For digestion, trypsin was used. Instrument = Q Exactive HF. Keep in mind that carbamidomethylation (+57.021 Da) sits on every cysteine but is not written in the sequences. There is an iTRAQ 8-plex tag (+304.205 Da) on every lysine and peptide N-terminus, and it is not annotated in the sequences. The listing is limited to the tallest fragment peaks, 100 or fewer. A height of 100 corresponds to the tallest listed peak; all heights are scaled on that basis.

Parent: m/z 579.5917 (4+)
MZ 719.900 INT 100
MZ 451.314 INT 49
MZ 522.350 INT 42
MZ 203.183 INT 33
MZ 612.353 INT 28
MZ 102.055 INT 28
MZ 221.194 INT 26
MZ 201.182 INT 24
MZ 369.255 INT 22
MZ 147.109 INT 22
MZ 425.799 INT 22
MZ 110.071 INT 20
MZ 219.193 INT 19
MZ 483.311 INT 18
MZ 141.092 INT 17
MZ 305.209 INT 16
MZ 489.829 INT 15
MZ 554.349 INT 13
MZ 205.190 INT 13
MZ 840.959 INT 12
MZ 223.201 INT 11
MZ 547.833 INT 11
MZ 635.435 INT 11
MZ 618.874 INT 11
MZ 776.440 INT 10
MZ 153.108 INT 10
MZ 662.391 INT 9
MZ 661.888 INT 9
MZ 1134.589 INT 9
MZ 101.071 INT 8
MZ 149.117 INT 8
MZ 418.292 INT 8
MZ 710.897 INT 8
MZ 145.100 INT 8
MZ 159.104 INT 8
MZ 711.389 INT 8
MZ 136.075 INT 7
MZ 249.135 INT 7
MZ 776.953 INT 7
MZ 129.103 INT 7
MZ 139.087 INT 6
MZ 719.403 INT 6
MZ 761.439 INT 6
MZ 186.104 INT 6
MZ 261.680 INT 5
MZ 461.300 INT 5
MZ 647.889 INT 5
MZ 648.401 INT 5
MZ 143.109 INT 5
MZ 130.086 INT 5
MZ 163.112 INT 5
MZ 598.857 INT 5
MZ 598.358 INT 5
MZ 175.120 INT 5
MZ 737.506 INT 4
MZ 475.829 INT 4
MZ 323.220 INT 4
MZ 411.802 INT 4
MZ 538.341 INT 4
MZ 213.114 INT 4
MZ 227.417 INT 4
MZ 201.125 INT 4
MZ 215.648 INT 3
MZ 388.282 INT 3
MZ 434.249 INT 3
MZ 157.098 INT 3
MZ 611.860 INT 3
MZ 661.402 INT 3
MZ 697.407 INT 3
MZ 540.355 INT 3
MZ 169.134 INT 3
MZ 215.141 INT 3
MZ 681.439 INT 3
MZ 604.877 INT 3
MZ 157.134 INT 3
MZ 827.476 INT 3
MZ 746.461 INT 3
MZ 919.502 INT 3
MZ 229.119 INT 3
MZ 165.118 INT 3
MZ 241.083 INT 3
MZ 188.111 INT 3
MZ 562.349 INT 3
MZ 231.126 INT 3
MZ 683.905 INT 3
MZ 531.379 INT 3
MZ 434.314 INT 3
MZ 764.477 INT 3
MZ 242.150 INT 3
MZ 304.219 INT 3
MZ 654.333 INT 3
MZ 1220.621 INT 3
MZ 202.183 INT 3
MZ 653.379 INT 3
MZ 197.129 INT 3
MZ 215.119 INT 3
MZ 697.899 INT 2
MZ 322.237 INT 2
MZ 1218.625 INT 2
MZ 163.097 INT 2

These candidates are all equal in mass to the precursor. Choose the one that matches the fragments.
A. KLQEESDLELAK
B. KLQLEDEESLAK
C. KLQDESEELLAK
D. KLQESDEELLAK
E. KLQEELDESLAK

A (KLQEESDLELAK). The number of matched b and y ions is 15 for A, 9 for B, 11 for C, 11 for D and 11 for E.

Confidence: 99%
Annotation: 101.071 (immonium Q); 102.055 (immonium E); 261.680 (y2^2); 305.209 (cleaved tag); 369.255 (b1^2); 425.799 (b2^2); 451.314 (y1); 489.829 (b3^2); 522.350 (y2); 554.349 (b4^2); 618.874 (b5^2); 635.435 (y3); 653.379 (b6-H2O^2); 662.391 (b6^2); 710.897 (b7-H2O^2); 711.389 (b7-NH3^2); 719.900 (b7^2); 737.506 (b1); 746.461 (y4-H2O); 764.477 (y4); 776.440 (b8^2); 840.959 (b9^2)